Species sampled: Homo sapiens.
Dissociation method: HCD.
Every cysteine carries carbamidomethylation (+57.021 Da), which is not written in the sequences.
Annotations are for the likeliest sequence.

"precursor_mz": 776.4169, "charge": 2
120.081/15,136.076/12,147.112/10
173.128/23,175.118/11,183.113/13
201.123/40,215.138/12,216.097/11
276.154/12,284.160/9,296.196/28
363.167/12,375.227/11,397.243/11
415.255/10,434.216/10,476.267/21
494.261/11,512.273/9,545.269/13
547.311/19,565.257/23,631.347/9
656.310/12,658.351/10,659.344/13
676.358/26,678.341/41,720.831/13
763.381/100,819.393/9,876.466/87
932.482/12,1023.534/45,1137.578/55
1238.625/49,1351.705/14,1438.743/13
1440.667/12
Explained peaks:
147.112	y(1) +K
276.154	y(2) +E
375.227	y(3) +V
476.267	y(4) +T
547.311	y(5) +A
763.381	y(7) +SE
1023.534	y(9) +FI
512.273	y(9)²⁺
1137.578	y(10) +N
1238.625	y(11) +T
1351.705	y(12) +L
1438.743	y(13) +S
201.123	b(2) +IS
415.255	b(4) +LT
676.358	b(6) +NF
183.113	b(2)-H2O
296.196	b(3)-H2O
397.243	b(4)-H2O
658.351	b(6)-H2O
659.344	b(6)-NH3
173.128	a(2)
215.138	LT internal
216.097	TN internal
363.167	TNF internal
120.081	imm(F)
Potential peptides:
#1 ISLTNFISEATVEK [0.99]
Formula: C69H114N16O24
Calculated monoisotopic mass: 1550.8192 Da
Precursor mass error: +0.0 ppm
Explained intensity: 67%
Cleavages seen: 12 of 13
Protein's organism: Homo sapiens
Observed mass: 1550.819 Da
Residues whose order the peaks leave open: S8-E9